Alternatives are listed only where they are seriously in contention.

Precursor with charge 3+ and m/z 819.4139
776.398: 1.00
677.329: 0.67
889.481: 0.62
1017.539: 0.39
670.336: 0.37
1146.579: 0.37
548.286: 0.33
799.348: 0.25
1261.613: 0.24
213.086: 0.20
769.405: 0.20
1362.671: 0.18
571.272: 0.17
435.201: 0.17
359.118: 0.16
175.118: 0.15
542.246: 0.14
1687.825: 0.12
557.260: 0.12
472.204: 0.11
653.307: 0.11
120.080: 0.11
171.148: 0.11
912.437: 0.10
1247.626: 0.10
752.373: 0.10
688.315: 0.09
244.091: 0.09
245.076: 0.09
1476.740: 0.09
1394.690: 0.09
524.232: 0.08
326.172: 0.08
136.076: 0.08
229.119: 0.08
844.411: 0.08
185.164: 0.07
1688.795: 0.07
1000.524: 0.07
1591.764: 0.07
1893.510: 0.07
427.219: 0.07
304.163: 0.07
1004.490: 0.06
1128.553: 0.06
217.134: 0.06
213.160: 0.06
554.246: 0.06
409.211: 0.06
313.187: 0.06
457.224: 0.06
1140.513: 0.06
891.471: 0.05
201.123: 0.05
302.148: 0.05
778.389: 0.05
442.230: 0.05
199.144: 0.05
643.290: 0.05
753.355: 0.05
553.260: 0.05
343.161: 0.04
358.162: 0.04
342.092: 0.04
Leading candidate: VVNEDLVPDLTDEQLVELMER - very strong
Formula: C105H174N26O39S
Monoisotopic mass: 2455.2152 Da
Intensity explained: 76%
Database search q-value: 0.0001
Taxon: Staphylococcus aureus
Measured neutral mass: 2455.220 Da
Cleavage: one end was not made by the enzyme
Fragment ions: {"171.148": "a2", "175.118": "y1", "185.164": "int. LV-CO", "199.144": "b2", "201.123": "int. DL-CO", "213.086": "int. PD", "213.160": "int. LV", "229.119": "int. DL", "244.091": "int. NE", "245.076": "int. ED", "304.163": "y2", "313.187": "b3", "326.172": "int. PDL", "343.161": "int. VNE", "358.162": "int. EDL", "359.118": "int. NED", "427.219": "int. PDLT", "435.201": "y3", "442.230": "b4", "472.204": "int. NEDL", "542.246": "int. PDLTD", "548.286": "y4", "557.260": "b5", "653.307": "b6-NH3", "670.336": "b6", "677.329": "y5", "752.373": "b7-NH3", "769.405": "b7", "776.398": "y6", "844.411": "y14 2+", "889.481": "y7", "1000.524": "y8-NH3", "1017.539": "y8", "1146.579": "y9", "1261.613": "y10", "1362.671": "y11", "1687.825": "y14"}

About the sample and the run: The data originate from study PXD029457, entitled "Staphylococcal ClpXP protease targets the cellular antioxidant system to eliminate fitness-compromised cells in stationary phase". Organism of origin: Staphylococcus aureus. 100 µg protein reduced (DTT), alkylated (iodoacetamide), trypsin digested, C18 cleaned; 500 ng on 50 cm PepMap C18 nanoLC, 155 min gradient; Orbitrap Fusion Lumos DDA, HCD, MS1 120k, MS2 30k. enzyme=trypsin. The mass spectrometer was Orbitrap Fusion Lumos.